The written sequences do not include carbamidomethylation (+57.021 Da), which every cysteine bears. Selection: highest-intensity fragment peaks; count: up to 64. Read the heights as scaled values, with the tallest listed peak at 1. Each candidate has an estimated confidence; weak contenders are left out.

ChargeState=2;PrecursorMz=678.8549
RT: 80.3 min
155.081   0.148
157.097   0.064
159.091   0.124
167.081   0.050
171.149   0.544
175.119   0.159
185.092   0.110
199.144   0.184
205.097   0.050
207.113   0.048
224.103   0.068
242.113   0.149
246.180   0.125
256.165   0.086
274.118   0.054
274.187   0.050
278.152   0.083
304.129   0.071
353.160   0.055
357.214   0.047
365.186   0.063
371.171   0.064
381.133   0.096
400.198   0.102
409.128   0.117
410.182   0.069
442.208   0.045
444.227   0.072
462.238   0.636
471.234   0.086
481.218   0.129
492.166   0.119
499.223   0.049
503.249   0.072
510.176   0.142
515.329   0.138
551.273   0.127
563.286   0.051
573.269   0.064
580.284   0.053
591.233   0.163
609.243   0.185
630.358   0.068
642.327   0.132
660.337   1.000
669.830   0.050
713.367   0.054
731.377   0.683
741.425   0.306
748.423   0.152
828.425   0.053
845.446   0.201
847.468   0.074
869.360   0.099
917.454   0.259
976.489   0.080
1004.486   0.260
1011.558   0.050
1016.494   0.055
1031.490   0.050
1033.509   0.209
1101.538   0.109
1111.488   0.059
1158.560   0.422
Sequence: VVGPSWAPTPSMK
ID confidence: very strong
Other candidates: none close
PTMs: none | Elemental formula: C62H97N15O17S | Monoisotopic mass: 1355.6908 Da | Mass error: +3.3 ppm | Source protein: ErfK/YbiS/YcfS/YnhG family protein/Tat domain protein (SPO0075, Q5LWL8) | Position in protein: 123-135
Ions assigned:
278.152 → y2
365.186 → y3
462.238 → y4
563.286 → y5
660.337 → y6
731.377 → y7
917.454 → y8
1004.486 → y9
1101.538 → y10
551.273 → y10²⁺
1158.560 → y11
199.144 → b2
256.165 → b3
444.227 → y4-H2O
642.327 → y6-H2O
713.367 → y7-H2O
171.149 → a2
155.081 → GP internal
157.097 → VG internal
167.081 → PS-H2O internal
185.092 → PS internal
224.103 → GPS-H2O internal
242.113 → GPS internal
274.118 → SW internal
353.160 → PSW-H2O internal
371.171 → PSW internal
442.208 → PSWA internal
159.091 → Imm-W

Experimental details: The study's record names Alteromonas macleodii and Ruegeria pomeroyi DSS-3. Conditions of this sample: strain: DSS-3; material: cells; medium: acetate. Protease: trypsin. Instrument used: Orbitrap Fusion.